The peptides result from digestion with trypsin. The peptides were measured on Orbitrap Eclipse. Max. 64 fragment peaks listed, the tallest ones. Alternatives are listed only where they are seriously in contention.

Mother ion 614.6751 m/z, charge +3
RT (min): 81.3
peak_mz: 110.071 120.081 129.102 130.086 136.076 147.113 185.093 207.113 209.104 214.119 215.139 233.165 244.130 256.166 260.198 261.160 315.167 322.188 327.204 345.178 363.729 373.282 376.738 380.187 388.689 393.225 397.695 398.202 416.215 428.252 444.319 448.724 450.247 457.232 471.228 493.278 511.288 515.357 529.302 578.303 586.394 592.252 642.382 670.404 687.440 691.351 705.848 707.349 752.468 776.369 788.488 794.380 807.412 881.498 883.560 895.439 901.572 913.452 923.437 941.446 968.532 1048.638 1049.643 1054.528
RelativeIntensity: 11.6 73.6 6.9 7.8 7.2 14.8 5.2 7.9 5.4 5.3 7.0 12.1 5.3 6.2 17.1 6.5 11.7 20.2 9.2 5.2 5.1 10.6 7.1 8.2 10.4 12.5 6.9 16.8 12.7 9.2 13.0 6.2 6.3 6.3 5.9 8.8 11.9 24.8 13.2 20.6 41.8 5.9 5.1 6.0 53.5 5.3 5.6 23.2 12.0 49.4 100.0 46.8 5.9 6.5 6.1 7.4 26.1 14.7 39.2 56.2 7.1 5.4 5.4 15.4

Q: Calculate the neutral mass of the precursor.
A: Result 1841.003 Da; calc: (m/z − 1.00728) × 3.

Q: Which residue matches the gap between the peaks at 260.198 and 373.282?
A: A residue mass of 113.084, that of leucine or isoleucine (L/I), matches the observed gap of 113.084.

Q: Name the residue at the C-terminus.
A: Lysine (K)

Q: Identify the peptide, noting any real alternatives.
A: LAHAGQESFLTTAAAIIK
Confidence: very strong, 99%
Runners-up: none close

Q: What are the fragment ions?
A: {"y1": 147.113, "y2": 260.198, "y3": 373.282, "y4": 444.319, "y5": 515.357, "y6": 586.394, "y7": 687.440, "y8": 788.488, "y9": 901.572, "y10": 1048.638, "b3": 322.188, "b4": 393.225, "b5": 450.247, "b6": 578.303, "b7": 707.349, "b8": 794.380, "b8^2": 397.695, "b9": 941.446, "b9^2": 471.228, "b10": 1054.528, "y1-H2O": 129.102, "y1-NH3": 130.086, "y9-H2O": 883.560, "b8-H2O": 776.369, "b8-H2O^2": 388.689, "b9-H2O": 923.437, "a9": 913.452, "internal AH": 209.104, "internal AAA": 214.119, "internal LT": 215.139, "internal FL-CO": 233.165, "internal TAA": 244.130, "internal AAI": 256.166, "internal FL": 261.160, "internal TAAA": 315.167, "internal AAAI": 327.204, "internal TTAA": 345.178, "immonium H": 110.071, "immonium F": 120.081, "y10 13C": 1049.643}

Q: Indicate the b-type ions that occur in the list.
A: b3, b4, b5, b6, b7, b8, b9 and b10.